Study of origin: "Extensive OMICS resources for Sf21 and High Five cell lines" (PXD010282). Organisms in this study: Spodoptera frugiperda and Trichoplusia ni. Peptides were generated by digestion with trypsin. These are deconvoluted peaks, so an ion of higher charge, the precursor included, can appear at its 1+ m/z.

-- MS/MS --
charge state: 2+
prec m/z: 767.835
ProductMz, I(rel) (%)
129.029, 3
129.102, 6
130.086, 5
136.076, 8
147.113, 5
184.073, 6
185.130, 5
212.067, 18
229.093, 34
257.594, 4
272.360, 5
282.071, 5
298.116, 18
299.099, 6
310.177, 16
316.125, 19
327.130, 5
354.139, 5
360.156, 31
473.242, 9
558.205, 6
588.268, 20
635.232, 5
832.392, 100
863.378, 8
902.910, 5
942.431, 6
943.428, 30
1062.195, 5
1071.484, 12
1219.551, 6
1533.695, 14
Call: NNSMQQPFDYYK (very strong)
Theoretical neutral mass: 1533.6558 Da
Intensity explained: 83%
Backbone bonds with an ion: 7 of 11
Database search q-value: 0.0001
Protein's organism: Trichoplusia ni
Identified fragments:
| m/z | ion |
|---|---|
| 129.10 | y1-H2O |
| 130.09 | y1-NH3 |
| 136.08 | immonium Y |
| 147.11 | y1 |
| 212.07 | b2-NH3 |
| 229.09 | b2 |
| 298.12 | b3-H2O |
| 299.10 | b3-NH3 |
| 310.18 | y2 |
| 316.13 | b3 |
| 360.16 | internal-PFD |
| 473.24 | y3 |
| 558.21 | b5-NH3 |
| 588.27 | y4 |
| 832.39 | y6 |
| 942.43 | y7-H2O |
| 943.43 | y7-NH3 |
| 1071.48 | y8-NH3 |
| 1219.55 | y9 |